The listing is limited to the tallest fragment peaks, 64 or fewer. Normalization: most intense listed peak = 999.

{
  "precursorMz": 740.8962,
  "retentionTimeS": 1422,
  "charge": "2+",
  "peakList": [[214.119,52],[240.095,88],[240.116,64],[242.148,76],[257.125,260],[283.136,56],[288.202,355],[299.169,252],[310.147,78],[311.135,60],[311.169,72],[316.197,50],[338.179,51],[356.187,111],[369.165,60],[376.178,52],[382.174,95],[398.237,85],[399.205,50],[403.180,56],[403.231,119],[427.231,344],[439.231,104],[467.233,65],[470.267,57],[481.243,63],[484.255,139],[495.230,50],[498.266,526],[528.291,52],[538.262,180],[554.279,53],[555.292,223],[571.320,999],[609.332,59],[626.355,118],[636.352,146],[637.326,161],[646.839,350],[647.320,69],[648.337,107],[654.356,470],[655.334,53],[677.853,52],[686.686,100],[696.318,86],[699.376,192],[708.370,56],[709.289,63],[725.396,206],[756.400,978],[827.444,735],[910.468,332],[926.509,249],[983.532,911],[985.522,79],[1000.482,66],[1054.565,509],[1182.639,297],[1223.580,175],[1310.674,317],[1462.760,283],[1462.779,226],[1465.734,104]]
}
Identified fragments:
y2 +LR 288.20
y3 +D 403.23
y5 +PA 571.32
y6 +Q 699.38
y7 +G 756.40
y8 +A 827.44
y9 +V 926.51
y10 +G 983.53
y11 +A 1054.57
y12 +Q 1182.64
y13 +Q 1310.67
b3 +AVQ 299.17
b4 +Q 427.23
b5 +A 498.27
b6 +G 555.29
b7 +V 654.36
b8 +A 725.40
b10 +GQ 910.47
y13-H2O(2+) 646.84
y13-NH3(2+) 647.32
b5-NH3 481.24
b6-NH3 538.26
b7-H2O 636.35
b7-NH3 637.33
b8-NH3 708.37
int QQ 257.13
Rank 1: AVQQAGVAGQPADLR (prob. 99%)
Mods: none
Elemental formula: C62H105N21O21
Calculated mass: 1479.7794 Da
Mass error: -1.0 ppm
Share of listed intensity explained: 74%
Cleavages seen: 11 of 14
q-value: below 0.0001
Organism: Caulobacter vibrioides
Order not shown by the fragments: A1-V2, P11-A12, L14-R15

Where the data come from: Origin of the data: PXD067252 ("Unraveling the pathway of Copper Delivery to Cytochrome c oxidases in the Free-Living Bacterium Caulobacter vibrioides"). The sample under study is from Caulobacter vibrioides NA1000. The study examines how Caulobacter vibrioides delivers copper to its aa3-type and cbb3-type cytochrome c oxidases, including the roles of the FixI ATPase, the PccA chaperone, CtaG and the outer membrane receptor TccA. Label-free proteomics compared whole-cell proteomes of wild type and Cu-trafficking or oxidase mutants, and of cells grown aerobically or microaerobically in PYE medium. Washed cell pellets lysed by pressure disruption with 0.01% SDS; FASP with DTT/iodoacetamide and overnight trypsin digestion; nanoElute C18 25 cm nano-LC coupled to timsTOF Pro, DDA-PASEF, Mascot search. Experimental condition: strain: NA1000; material: whole cells. The digestion used trypsin. The mass spectrometer used for acquisition was timsTOF Pro.